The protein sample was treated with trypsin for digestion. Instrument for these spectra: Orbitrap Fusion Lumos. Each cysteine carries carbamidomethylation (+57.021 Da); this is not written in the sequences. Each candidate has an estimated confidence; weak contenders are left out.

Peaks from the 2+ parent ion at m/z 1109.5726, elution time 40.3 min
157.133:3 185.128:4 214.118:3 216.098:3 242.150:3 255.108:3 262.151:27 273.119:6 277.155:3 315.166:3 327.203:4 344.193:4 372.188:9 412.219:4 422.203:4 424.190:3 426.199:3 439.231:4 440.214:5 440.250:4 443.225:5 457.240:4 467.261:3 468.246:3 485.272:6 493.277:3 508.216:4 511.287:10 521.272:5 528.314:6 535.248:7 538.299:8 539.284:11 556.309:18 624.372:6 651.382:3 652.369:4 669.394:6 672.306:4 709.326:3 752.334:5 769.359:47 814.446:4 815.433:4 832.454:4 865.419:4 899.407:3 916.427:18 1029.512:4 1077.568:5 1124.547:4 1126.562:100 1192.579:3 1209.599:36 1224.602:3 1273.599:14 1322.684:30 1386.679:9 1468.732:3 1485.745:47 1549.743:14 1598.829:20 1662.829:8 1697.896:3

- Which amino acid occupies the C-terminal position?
  Residue: arginine (R).

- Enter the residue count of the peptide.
  Residues: 20.

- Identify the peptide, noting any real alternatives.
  {"ALGTNVIYLM[Oxidation]PIFPHGTDSR": 0.99}

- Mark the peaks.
  y2 262.151, y5 535.248, y6 672.306, y7 769.359, y8 916.427, y9 1029.512, y10 1126.562, y11 1273.599, y12 1386.679, y13 1549.743, y14 1662.829, b2 185.128, b3 242.150, b5 457.240, b6 556.309, b7 669.394, b8 832.454, y7-NH3 752.334, y8-NH3 899.407, y11-CH4SO 1209.599, y12-CH4SO 1322.684, y13-CH4SO 1485.745, y14-CH4SO 1598.829, y15-CH4SO 1697.896, b5-H2O 439.231, b5-NH3 440.214, b6-H2O 538.299, b6-NH3 539.284, b7-H2O 651.382, b7-NH3 652.369, b8-H2O 814.446, b8-NH3 815.433, a2 157.133, a6 528.314, precursor-CH4SO++ 1077.568, NV internal 214.118, TN internal 216.098, GTN-H2O internal 255.108, GTN internal 273.119, IY internal 277.155, TNV internal 315.166, NVI internal 327.203, GTNV internal 372.188, YLM[Oxidation] internal 424.190, PHGTD internal 508.216

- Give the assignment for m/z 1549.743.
  What appears at m/z 1549.743 is y13, namely the last 13 residues (YLMPIFPHGTDSR), charge 1+.

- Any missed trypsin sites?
  None were missed.